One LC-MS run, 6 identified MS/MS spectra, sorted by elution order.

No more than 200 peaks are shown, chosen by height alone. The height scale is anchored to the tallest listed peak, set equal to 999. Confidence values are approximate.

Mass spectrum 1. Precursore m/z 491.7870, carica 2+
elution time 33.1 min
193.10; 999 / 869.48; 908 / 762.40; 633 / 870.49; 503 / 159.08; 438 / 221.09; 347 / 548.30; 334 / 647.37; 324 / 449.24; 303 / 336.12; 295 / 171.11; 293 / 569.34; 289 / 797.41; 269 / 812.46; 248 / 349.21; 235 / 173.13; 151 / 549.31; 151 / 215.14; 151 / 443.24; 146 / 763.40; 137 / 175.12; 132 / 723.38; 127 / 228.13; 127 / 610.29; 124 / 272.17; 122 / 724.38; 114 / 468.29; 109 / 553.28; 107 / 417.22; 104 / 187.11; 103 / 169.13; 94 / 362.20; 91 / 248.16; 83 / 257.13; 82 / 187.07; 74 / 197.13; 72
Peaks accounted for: y_4 at 468.29, y_5 +T at 569.34, y_8 +GSV at 812.46, y_9 +G at 869.48, b_2 +LG at 171.11, b_3 +G at 228.13, b_8 at 723.38, b_8 isotope at 724.38, y_9 isotope at 870.49
Putative IDs:
#1 LGGSVTHALK (confidence 99%)

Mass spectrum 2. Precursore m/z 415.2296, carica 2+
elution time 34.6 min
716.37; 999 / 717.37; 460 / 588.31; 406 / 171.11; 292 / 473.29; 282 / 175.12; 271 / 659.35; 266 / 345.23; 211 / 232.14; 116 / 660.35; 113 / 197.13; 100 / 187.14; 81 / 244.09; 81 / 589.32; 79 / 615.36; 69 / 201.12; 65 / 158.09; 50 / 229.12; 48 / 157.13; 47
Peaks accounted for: y_1 +R at 175.12, y_2 +G at 232.14, y_3 +L at 345.23, y_4 +Q at 473.29, y_5 +D at 588.31, y_6 +A at 659.35, y_7 +G at 716.37, b_2 +LG at 171.11, y_1-NH3 at 158.09, int DQ at 244.09, y_5 isotope at 589.32, y_6 isotope at 660.35, y_7 isotope at 717.37
Putative IDs:
#1 LGADQLGR (confidence 99%)

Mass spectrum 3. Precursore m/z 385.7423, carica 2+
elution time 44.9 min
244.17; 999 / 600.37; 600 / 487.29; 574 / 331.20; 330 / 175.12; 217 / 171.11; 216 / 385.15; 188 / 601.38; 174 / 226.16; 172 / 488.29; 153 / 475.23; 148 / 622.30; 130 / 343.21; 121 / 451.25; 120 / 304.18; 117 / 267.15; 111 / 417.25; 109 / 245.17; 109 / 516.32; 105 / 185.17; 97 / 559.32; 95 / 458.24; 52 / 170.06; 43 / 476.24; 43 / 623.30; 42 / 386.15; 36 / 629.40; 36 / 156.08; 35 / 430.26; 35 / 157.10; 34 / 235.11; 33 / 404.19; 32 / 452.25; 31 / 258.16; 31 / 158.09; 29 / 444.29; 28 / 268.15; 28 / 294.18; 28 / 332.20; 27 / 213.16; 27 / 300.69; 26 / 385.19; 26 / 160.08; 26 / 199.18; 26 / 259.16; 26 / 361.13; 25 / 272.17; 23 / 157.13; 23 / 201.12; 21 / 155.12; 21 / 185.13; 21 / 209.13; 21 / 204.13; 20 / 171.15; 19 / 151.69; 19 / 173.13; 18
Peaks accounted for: y_2 +PK at 244.17, y_3 +S at 331.20, y_4 +V at 430.26, y_5 +G at 487.29, y_6 +I at 600.37, y_6^2+ at 300.69, b_2 +GI at 171.11, y_2-H2O at 226.16, int GV at 157.10, y_2 isotope at 245.17, y_3 isotope at 332.20, y_5 isotope at 488.29, y_6 isotope at 601.38
Putative IDs:
#1 GIIGVSPK (confidence 98%)

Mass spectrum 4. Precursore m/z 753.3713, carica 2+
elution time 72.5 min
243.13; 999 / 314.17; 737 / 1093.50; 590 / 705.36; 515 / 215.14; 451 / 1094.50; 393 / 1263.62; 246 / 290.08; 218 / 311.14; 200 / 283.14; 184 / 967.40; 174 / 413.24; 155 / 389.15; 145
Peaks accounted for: y_6 at 705.36, y_9 +C(+57.02)EV at 1093.50, y_11 +AV at 1263.62, b_2 +LE at 243.13, b_3 +A at 314.17, b_4 +V at 413.24, a_2 at 215.14, int C(+57.02)E at 290.08, int VC(+57.02)E at 389.15, y_9 isotope at 1094.50
Putative IDs:
#1 LEAVC(+57.02)EVGVC(+57.02)ELK (confidence 90%)

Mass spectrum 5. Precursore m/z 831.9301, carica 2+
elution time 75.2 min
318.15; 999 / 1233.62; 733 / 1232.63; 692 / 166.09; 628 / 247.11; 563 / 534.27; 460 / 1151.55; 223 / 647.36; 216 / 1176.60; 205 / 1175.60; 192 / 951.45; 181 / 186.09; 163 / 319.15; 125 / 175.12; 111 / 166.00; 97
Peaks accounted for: y_5 at 534.27, y_6 +I at 647.36, y_12 at 1175.60, y_13 +G at 1232.63, b_2 +VM(+15.99) at 247.11, b_3 +A at 318.15, b_3 isotope at 319.15, y_12 isotope at 1176.60
Putative IDs:
#1 VM(+15.99)ALGPSSSAVIGGLC(+57.02)K (confidence 90%)

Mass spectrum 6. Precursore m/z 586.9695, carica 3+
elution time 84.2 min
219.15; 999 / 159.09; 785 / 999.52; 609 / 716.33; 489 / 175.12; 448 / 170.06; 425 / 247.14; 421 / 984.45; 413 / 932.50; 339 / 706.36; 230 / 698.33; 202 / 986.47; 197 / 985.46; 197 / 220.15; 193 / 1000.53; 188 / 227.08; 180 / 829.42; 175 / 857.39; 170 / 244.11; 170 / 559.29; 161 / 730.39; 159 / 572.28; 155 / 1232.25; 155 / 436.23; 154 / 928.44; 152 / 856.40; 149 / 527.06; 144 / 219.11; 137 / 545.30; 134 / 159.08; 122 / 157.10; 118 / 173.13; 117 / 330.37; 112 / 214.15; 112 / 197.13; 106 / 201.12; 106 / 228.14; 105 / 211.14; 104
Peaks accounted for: y_1 +R at 175.12, y_5 at 572.28, y_7 +SG at 716.33, y_8 +L at 829.42, y_10 +GL at 999.52, b_2 +VF at 247.14, y_7-H2O at 698.33, a_2 at 219.15, a_2 isotope at 220.15, y_10 isotope at 1000.53
Putative IDs:
#1 VFAFASHGLLSGPGNER (confidence 90%)

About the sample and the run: The peptides result from digestion with trypsin. Source instrument: Q Exactive.